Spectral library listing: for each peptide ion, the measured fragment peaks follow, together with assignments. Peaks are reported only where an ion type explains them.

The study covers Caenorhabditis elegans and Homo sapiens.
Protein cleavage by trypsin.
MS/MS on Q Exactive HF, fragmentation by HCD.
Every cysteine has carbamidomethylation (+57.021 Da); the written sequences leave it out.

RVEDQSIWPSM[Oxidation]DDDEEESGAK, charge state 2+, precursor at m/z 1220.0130
218.15   8 <y2+>
275.17   15 <y3+>
362.20   37 <y4+>
385.22   10 <b3+>
491.24   16 <y5+>
500.24   69 <b4+>
620.29   8 <y6+>
628.30   6 <b5+>
715.34   8 <b6+>
731.32   6 <y7-H2O+>
749.33   23 <y7+>
800.42   20 <a7+>
828.42   41 <b7+>
864.36   12 <y8+>
979.38   13 <y9+>
986.50   36 <a8+>
997.47   8 <b8-NH3+>
1014.50   100 <b8+>
1188.02   80 <parent-CH4SO++>
1198.59   8 <b10+>
1211.50   8 <parent-NH3++>
1361.53   37 <y13-CH4SO+>
1396.65   8 <b12-CH4SO+>
1425.52   31 <y13+>
1547.60   11 <y14-CH4SO+>
1948.78   6 <b16+>
Confidence: 99%